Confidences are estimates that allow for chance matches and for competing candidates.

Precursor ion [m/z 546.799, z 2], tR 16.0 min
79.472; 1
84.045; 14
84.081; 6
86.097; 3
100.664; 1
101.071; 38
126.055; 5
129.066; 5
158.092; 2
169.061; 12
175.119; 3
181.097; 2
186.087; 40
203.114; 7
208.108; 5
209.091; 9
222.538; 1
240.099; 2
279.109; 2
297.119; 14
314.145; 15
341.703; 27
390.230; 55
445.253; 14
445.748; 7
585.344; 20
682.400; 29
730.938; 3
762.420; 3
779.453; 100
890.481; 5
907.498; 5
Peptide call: GQQPPPAK(gg)R
Confidence in the match: 99%
Mods: a diglycine remnant of ubiquitin on K8; Explained intensity: 84%; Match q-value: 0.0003; Source protein: Zinc finger SWIM domain-containing protein 6 (Zswim6, Q80TB7); Organism: Mus musculus; Order not fixed by the main ion series: G1-Q2, P6-K8
Explained peaks:
- 84.05: Imm-Q-NH3
- 101.07: Imm-Q
- 158.09: a2
- 169.06: b2-NH3
- 175.12: y1
- 186.09: b2
- 297.12: b3-NH3
- 314.15: b3
- 341.70: y5²⁺
- 390.23: y6²⁺
- 445.75: y7-NH3²⁺
- 585.34: y4
- 682.40: y5
- 762.42: y6-NH3
- 779.45: y6
- 890.48: y7-NH3

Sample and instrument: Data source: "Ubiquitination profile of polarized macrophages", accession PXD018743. This sample is of Mus musculus origin. Conditions of this sample: material: macrophages; treatment: vehicle (PBS); extract: K-ε-GG ubiquitin remnant peptide enrichment. The digesting enzyme was trypsin. Note that the data were acquired on Q Exactive with HCD fragmentation.